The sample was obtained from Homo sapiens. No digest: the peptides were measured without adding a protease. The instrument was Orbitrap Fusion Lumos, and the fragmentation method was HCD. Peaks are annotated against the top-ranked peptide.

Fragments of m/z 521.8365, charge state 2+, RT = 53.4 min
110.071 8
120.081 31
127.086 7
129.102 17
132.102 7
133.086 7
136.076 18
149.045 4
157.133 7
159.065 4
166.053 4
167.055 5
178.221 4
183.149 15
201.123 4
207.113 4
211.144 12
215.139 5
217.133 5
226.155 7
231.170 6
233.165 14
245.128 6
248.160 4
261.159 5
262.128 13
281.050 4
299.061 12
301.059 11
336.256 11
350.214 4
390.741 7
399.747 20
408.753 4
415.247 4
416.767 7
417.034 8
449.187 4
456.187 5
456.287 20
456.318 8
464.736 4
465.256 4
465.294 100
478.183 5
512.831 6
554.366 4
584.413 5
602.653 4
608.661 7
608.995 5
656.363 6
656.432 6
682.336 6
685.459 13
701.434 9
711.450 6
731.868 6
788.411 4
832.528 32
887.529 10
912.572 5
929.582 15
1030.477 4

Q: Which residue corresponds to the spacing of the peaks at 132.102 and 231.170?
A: Delta = 99.068; match: valine (V) (residue mass 99.068).

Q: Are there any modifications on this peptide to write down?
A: Nope.

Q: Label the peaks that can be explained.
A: F immonium 120.08 | y1 132.10 | a2 183.15 | b2 211.14 | int. PF-CO 217.13 | int. KP 226.16 | y2 231.17 | int. PF 245.13 | y7²⁺ 416.77 | b8²⁺ 456.29 | y4 456.32 | y8²⁺ 465.29 | precursor-H2O²⁺ 512.83 | y5 584.41 | y6 685.46 | y7 832.53 | y8 929.58

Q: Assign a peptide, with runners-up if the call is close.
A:
1. LPFTKPKVI | high

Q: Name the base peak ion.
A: m/z 465.294, ion y8²⁺, the last 8 residues (PFTKPKVI), charge 2+.

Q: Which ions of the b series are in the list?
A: b2 and b8.

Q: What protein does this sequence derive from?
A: Zinc finger protein 354A (ZNF354A, O60765), residues 55 to 63.